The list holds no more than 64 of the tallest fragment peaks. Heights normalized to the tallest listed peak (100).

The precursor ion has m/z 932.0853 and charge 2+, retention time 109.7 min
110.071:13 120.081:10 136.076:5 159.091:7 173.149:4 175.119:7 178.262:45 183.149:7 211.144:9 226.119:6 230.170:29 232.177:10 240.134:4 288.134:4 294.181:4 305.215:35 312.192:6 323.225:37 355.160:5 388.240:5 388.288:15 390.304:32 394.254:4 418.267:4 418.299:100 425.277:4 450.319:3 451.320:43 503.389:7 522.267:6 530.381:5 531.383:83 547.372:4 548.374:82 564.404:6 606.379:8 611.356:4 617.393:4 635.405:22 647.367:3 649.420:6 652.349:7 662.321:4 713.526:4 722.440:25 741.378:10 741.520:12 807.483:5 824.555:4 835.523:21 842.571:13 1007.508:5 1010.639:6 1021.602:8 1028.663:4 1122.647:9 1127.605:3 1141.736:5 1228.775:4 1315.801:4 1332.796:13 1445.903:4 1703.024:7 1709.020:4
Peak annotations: y1 +K[TMTpro] (451.320), y2 +P (548.374), y3 +S (635.405), y4 +S (722.440), y5 +L (835.523), y5^2 (418.267), y6 +W (1021.602), y7 +T (1122.647), y9 +PL (1332.796), b1 +[TMTpro]-L (418.299), b2 +L (531.383), b4 +PL (741.520), b5 +T (842.571), b6 +W (1028.663), b7 +L (1141.736), b8 +S (1228.775), b9 +S (1315.801), y3-H2O (617.393), b5-H2O (824.555), b6-H2O (1010.639), a1 (390.304), a2 (503.389), a4 (713.526), internal LP-CO (183.149), internal LP (211.144), internal TW (288.134), internal PLT-H2O (294.181), internal PLT (312.192), internal LPLT (425.277), internal PLTWL (611.356), Imm-W (159.091), tag ion (305.215)
Peptide matches:
1. [TMTpro]-LLPLTWLSSPK[TMTpro]: high, 99%
Modifications: a TMTpro tag on the N-terminus and a TMTpro tag on K11
Formula: C77[13C]14H149N15[15N]4O21
Precursor mass error: +1.8 ppm
Explained intensity: 67%
Bond coverage: 9 of 10
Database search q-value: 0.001
Observed mass: 1862.156 Da
Termini: one end was not made by the enzyme

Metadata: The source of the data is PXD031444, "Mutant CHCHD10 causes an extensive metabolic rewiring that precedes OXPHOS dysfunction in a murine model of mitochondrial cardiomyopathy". Sample from Mus musculus. Sample details: material: heart. Proteins were subjected to digestion with trypsin. The instrument in this experiment was Orbitrap Fusion Lumos; ions were fragmented by HCD.